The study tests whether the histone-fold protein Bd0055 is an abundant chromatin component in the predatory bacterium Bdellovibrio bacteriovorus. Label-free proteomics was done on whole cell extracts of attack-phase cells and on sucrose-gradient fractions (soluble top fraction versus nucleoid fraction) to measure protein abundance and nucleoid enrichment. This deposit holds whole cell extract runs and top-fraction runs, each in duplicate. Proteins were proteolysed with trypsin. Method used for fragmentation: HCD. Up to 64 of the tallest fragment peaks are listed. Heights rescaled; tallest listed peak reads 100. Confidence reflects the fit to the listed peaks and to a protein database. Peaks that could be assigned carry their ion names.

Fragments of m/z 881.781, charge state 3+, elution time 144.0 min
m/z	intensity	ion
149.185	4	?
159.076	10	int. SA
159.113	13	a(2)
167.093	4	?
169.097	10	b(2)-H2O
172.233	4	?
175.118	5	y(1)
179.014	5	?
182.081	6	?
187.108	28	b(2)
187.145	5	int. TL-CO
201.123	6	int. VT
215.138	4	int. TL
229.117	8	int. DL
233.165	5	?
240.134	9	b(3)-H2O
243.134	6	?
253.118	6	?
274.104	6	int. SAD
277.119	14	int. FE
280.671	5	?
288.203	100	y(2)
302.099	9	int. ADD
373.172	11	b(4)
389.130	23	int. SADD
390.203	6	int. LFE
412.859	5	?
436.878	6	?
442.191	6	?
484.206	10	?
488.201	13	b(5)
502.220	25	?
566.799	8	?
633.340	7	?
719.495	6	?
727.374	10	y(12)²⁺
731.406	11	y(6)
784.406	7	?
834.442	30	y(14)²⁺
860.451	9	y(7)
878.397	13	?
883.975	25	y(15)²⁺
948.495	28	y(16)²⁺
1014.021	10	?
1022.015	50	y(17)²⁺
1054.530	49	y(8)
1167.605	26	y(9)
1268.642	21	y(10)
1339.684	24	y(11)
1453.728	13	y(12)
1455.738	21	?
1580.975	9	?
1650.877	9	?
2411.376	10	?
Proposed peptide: VSADDLFEVTLNATIH(+57.02)EVTQDLR
Confidence: probable, 90%
Other candidates: none
Molecular formula: C114H183N31O41; Share of listed intensity explained: 74%; Protein: Transcriptional regulator (B9G79_06785, A0A1Z3N770); Taxon: Bdellovibrio bacteriovorus; Neutral mass: 2642.321 Da; Residues the ladder does not order: V1-S2, A3-D4, T10-L11, V18-D21